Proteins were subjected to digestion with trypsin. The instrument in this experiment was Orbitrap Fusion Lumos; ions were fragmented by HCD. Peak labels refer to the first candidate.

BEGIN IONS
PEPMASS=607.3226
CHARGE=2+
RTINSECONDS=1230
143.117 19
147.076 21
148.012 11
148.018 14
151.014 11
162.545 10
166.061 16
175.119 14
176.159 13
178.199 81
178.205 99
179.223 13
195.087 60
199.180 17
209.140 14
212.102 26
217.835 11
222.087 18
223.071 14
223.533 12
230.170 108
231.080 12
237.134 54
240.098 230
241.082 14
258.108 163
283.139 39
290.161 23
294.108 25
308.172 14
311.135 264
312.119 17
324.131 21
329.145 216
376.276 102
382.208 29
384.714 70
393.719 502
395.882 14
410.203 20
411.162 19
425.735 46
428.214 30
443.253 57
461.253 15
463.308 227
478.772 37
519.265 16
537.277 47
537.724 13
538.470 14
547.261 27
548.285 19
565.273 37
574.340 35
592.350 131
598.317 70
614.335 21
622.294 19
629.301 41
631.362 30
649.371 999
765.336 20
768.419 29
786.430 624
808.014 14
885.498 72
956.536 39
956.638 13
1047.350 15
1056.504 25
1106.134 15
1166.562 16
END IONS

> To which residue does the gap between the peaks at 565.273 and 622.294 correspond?
It works out to 57.021, which fits glycine (G) (residue mass 57.021).

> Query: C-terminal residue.
Residue: lysine (K).

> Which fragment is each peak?
195.09 [int. HG], 209.14 [int. VH-CO], 230.17 [cleaved tag], 237.13 [int. VH], 240.10 [b2-H2O], 241.08 [b2-NH3], 258.11 [b2], 283.14 [b5++], 308.17 [int. AVH], 311.14 [b3-H2O], 312.12 [b3-NH3], 324.13 [int. HGE], 329.15 [b3], 376.28 [y1], 384.71 [y5-H2O++], 393.72 [y5++], 410.20 [b4-H2O], 411.16 [int. HGES], 428.21 [b4], 443.25 [y6++], 463.31 [y2], 478.77 [y7++], 537.28 [a5], 547.26 [b5-H2O], 565.27 [b5], 574.34 [y3-H2O], 592.35 [y3], 598.32 [parent-H2O++], 622.29 [b6], 631.36 [y4-H2O], 649.37 [y4], 768.42 [y5-H2O], 786.43 [y5], 885.50 [y6], 956.54 [y7]

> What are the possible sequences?
EQAVHGESK[+229.1629] 0.99

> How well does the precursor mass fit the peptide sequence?
We calculate m/z 607.3224, so the error is +0.4 ppm.

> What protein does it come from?
Sterol-4-alpha-carboxylate 3-dehydrogenase, decarboxylating (Nsdhl, Q9R1J0), residues 2 to 10.